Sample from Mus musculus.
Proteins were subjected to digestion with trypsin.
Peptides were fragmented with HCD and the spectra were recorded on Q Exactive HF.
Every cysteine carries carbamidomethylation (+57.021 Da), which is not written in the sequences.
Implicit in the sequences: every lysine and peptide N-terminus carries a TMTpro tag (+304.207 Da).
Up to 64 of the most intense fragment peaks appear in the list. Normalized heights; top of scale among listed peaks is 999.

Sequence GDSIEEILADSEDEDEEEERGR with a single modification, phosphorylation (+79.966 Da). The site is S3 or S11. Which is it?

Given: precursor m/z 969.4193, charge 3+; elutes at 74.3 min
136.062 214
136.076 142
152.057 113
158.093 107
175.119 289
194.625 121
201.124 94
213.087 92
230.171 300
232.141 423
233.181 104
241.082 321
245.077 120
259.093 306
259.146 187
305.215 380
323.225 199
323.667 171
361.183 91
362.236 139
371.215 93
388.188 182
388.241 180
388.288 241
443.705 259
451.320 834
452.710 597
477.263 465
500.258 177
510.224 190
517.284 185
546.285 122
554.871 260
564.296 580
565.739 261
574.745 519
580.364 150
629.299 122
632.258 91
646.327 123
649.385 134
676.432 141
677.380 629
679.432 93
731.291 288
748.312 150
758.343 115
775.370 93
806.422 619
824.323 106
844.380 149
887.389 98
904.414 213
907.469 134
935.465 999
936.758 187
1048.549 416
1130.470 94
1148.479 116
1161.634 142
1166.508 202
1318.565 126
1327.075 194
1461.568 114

The modification resides on S11; written in full, GDSIEEILADS[+79.9663]EDEDEEEERGR. Judged by b4+ at 677.380, b5+ at 806.422 and b6+ at 935.465, the fit is to S11 and not to S3.

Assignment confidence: 99%
What each peak is:
- y1-NH3+, 158.093
- y1+, 175.119
- y3++, 194.625
- internal SI, 201.124
- y2+, 232.141
- internal EE-H2O, 241.082
- internal ED, 245.077
- internal EE, 259.093
- y4++, 259.146
- cleaved tag, 305.215
- y5++, 323.667
- b1+, 362.236
- y3-NH3+, 371.215
- y6++, 388.188
- y3+, 388.241
- y7-H2O++, 443.705
- y7++, 452.710
- b2+, 477.263
- y4-NH3+, 500.258
- y8++, 510.224
- y4+, 517.284
- b3-H2O+, 546.285
- b3+, 564.296
- y9-H2O++, 565.739
- y9++, 574.745
- y5-NH3+, 629.299
- y10++, 632.258
- y5+, 646.327
- a4+, 649.385
- b4+, 677.380
- y12-H3PO4++, 731.291
- y6-NH3+, 758.343
- y6+, 775.370
- b5+, 806.422
- y14-H3PO4++, 824.323
- y7-NH3+, 887.389
- y7+, 904.414
- a6+, 907.469
- b6+, 935.465
- p-H3PO4+++, 936.758
- b7+, 1048.549
- y9-H2O+, 1130.470
- y9+, 1148.479
- b8+, 1161.634
- y20-H3PO4++, 1166.508
- y12-H3PO4+, 1461.568